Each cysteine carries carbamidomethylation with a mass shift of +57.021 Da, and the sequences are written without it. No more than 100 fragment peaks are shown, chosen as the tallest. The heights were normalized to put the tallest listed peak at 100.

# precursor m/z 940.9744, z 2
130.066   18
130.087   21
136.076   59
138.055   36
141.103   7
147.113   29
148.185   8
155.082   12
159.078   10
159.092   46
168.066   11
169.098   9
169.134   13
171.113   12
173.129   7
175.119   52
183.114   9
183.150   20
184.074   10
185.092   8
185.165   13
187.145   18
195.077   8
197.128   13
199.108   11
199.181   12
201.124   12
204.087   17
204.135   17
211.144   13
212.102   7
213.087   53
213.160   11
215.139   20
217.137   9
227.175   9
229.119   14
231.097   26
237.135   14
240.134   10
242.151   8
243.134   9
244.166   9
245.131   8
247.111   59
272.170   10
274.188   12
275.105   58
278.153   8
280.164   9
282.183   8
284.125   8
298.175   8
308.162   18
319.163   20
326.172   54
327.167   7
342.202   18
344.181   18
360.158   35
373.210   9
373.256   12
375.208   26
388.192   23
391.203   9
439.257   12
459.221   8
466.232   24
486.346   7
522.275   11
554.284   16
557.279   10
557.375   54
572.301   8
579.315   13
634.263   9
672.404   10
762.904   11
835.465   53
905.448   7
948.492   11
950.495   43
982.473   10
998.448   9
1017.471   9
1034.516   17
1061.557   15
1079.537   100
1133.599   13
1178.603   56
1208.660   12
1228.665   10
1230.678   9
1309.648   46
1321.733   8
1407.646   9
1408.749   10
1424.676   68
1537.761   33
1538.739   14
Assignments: 175.119 is y1, 274.188 is y2, 373.256 is y3, 486.346 is y4, 557.375 is y5, 672.404 is y6, 835.465 is y7, 950.495 is y8, 1079.537 is y9, 1178.603 is y10, 1309.648 is y11, 1424.676 is y12, 1537.761 is y13, 231.097 is b2, 344.181 is b3, 1407.646 is y12-17, 213.087 is b2-18, 326.172 is b3-18, 439.257 is b4-18, 554.284 is b5-18, 185.165 is int. LV-28, 187.145 is int. TI-28, 197.128 is int. TI-18, 199.181 is int. IL-28, 201.124 is int. LD-28, 213.160 is int. LV, 215.139 is int. TI, 227.175 is int. IL, 229.119 is int. LD, 342.202 is int. ILD, 360.158 is int. LDM, 136.076 is immonium Y
Likeliest peptide: ETILDMVEDYDALVVR (90%)
Modified residues: none
Elemental formula: C82H133N19O29S
Calculated mass: 1879.9237 Da
Mass error: +5.6 ppm
Intensity explained: 50%
Bond coverage: 14 of 15
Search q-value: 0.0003

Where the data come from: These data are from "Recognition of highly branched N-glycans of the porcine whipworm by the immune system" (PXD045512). The sample analysed here came from Trichuris suis. The peptides come from proteins digested with trypsin. Instrument for these spectra: Q Exactive.